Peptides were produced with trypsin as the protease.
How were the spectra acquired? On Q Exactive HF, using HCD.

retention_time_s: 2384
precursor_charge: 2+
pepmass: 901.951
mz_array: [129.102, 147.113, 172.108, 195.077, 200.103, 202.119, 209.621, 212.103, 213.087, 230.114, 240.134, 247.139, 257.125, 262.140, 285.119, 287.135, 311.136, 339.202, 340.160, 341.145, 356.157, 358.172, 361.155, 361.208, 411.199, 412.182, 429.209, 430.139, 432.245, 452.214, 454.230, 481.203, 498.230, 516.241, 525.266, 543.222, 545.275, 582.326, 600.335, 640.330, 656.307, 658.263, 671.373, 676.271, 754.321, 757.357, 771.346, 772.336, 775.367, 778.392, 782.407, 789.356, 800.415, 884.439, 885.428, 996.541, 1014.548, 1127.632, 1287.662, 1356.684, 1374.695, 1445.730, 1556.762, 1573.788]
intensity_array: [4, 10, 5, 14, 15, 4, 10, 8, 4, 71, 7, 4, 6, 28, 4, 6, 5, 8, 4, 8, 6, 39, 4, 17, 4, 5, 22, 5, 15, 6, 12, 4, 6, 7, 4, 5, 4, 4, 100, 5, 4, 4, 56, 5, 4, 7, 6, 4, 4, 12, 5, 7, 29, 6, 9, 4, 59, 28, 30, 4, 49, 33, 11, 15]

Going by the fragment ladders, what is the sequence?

For the precursor at m/z 901.951 in charge state 2+, the neutral mass is 1801.887 Da.

The y ladder begins at 19.018 (water plus a proton) and is read from the C-terminus:
y1 147.113: +128.095 = K
y2 262.140: +115.027 = D
y3 361.208: +99.068 = V
y4 432.245: +71.037 = A
y6 600.335: +168.090 = a gap that may be A + P (this step gives no order)
y7 671.373: +71.038 = A
y8 800.415: +129.042 = E
y10 1014.548: +214.133 = a gap that may be L/I + T (this step gives no order)
y11 1127.632: +113.084 = L/I
y12 1287.662: +160.030 = C(+57.02)
y13 1374.695: +87.033 = S
y14 1445.730: +71.035 = A
y15 1573.788: +128.058 = Q
Delta mass, final y ion to intact peptide (MH+): 229.11 = a gap that may be Q + T (this step gives no order)

b fragments, read from the N-terminus, starting with one proton (1.007):
b2 230.114: +229.107 = a gap that may be Q + T (this step gives no order)
b3 358.172: +128.058 = Q
b4 429.209: +71.037 = A
b5 516.241: +87.032 = S
b6 676.271: +160.030 = C(+57.02)
b7 789.356: +113.085 = L/I

These singly charged ions give only part of the sequence: (229.107 Da)QASC(cam)L(214.133 Da)EA(168.090 Da)AVDK. I and L are not distinguished.

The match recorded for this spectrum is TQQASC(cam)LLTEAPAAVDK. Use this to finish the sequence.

229.107: TQ, 229.106 by calculation
214.133: LT, 214.132 by calculation
168.090: PA, 168.090 by calculation
Whole peptide: calculated 1801.888 Da, measured 1801.887.

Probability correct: 0.99
Peak identities: y6 = 600.335, b2 = 230.114, y10 = 1014.548, y7 = 671.373, y13 = 1374.695, b3 = 358.172, y14 = 1445.730, y12 = 1287.662, y8 = 800.415, y2 = 262.140, y11 = 1127.632, b4 = 429.209, y3 = 361.208, y4 = 432.245, y15 = 1573.788, int. QA = 200.103, int. PAAVD = 454.230, y15-H2O++ = 778.392, y15-NH3 = 1556.762, y1 = 147.113, int. PAAV = 339.202, b3-NH3 = 341.145, b2-H2O = 212.103, b7 = 789.356, int. APA = 240.134, b5 = 516.241, b7-H2O = 771.346, b5-H2O = 498.230, int. QAS = 287.135, int. QQ = 257.125, int. QA-CO = 172.108, b6 = 676.271, b4-NH3 = 412.182, y8-H2O = 782.407, b7-NH3 = 772.336, a2 = 202.119, b4-H2O = 411.199, b6-H2O = 658.263, y1-H2O = 129.102, b3-H2O = 340.160, int. SC(cam)L = 361.155, y10-H2O = 996.541, y13-H2O = 1356.684, b2-NH3 = 213.087, y6-H2O = 582.326